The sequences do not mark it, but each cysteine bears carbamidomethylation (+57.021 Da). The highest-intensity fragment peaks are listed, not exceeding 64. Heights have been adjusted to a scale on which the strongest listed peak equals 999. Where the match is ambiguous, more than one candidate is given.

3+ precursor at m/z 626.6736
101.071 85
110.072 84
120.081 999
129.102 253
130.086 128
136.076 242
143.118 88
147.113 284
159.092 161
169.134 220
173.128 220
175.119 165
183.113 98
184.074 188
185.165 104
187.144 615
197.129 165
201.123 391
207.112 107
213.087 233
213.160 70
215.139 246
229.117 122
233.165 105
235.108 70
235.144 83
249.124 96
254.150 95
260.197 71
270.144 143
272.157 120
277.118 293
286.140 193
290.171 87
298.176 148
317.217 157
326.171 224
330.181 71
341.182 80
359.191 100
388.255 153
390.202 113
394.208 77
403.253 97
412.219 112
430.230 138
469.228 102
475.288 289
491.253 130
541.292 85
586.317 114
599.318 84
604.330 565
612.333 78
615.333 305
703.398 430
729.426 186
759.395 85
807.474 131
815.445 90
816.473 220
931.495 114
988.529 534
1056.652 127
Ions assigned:
147.11	y1 +K
260.20	y2 +L
317.22	y3 +G
388.26	y4 +A
475.29	y5 +S
604.33	y6 +E
703.40	y7 +V
816.47	y8 +L
988.53	y10 +GD
201.12	b2 +IS
129.10	y1-H2O
130.09	y1-NH3
586.32	y6-H2O
183.11	b2-H2O
270.14	b3-H2O
612.33	b7-H2O
759.40	b8-H2O
173.13	a2
185.17	int(LV-CO)
207.11	int(SF-CO)
213.16	int(LV)
229.12	int(DL)
235.11	int(SF)
286.14	int(IGD)
359.19	int(SSLA)
120.08	immonium F
Top candidate: ISSLAASFIGDLVESAGLK
Probability: 0.90
Chemical formula: C84H140N20O28
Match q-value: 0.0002
Protein match: Phosphoacetylglucosamine mutase (NCU07458, Q7SD48)
Protein positions: 312-330
Order taken from the database: I1-S2, S3-I9, G10-D11

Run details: The sample originates from Neurospora crassa. Sample conditions: strain: FGSC 2489; genotype: wild type; medium: Vogel's salts, pre-grown on 2% sucrose; treatment: glucomannodextrins; dose: 2 mM; time: 2 minute. Proteolysis was carried out with trypsin. Acquisition was done on Q Exactive.